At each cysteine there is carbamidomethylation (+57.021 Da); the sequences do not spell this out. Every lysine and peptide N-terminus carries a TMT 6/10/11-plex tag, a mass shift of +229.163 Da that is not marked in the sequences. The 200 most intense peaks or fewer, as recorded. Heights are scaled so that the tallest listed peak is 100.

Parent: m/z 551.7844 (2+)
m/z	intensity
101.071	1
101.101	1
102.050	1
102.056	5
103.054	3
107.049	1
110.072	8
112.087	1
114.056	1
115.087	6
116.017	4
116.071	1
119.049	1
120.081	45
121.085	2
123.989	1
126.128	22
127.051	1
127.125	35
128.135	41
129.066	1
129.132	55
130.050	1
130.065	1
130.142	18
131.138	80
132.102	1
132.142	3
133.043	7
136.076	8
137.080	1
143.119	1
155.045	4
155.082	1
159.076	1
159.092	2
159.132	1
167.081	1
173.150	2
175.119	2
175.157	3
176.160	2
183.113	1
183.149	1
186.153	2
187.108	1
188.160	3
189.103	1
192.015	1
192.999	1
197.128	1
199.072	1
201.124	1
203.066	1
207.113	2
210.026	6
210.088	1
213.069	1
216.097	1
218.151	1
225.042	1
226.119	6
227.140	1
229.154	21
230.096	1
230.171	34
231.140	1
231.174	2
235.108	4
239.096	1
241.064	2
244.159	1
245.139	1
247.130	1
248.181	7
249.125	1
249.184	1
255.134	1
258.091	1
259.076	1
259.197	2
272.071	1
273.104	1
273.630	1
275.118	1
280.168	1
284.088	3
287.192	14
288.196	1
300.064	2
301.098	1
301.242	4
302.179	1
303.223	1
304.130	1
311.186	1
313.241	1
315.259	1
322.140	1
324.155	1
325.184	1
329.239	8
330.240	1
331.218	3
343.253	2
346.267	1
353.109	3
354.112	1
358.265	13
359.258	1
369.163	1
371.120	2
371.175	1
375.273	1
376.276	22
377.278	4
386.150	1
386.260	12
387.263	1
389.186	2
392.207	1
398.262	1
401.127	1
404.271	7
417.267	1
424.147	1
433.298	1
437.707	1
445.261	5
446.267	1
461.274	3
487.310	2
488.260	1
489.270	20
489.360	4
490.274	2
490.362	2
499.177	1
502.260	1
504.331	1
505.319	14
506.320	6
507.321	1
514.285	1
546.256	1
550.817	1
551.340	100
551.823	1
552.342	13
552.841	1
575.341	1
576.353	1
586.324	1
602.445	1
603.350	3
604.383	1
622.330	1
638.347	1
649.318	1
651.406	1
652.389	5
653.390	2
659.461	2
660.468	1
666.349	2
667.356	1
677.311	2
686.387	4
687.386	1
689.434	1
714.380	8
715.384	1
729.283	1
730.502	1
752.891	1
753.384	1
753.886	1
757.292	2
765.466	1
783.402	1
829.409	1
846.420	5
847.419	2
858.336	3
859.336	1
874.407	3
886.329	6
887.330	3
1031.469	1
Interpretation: VCPQCPL
Assignment confidence: 0.90
Mods: only the fixed ones; Molecular formula: C44[13C]4H80N11[15N]O13S2; Protein: Alpha-2-HS-glycoprotein (AHSG, A0ABI7YYG7); Position in protein: 145-151; Taxon: Felis catus; Neutral mass: 1101.554 Da; Peptide ends: one end was not made by the enzyme
Ion assignments:
- 101.071: imm. Q
- 126.128: reporter ion
- 127.125: reporter ion
- 128.135: reporter ion
- 129.132: reporter ion
- 130.142: reporter ion
- 131.138: reporter ion
- 132.102: y1
- 132.142: reporter ion iso1
- 133.043: imm. C(cam)
- 229.154: y2
- 230.171: cleaved tag
- 231.174: cleaved tag iso1
- 301.242: a1
- 329.239: b1
- 330.240: b1 iso1
- 371.175: y3-H2O
- 389.186: y3
- 461.274: a2
- 489.270: b2
- 490.274: b2 iso1
- 586.324: b3
- 686.387: a4
- 687.386: a4 iso1
- 714.380: b4
- 715.384: b4 iso1
- 846.420: a5
- 847.419: a5 iso1
- 874.407: b5

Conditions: The sample material stems from Felis catus. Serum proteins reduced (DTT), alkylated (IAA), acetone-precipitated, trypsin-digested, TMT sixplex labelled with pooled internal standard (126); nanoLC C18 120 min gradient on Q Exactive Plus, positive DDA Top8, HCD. Conditions of this sample: material: serum. Digestion enzyme: trypsin.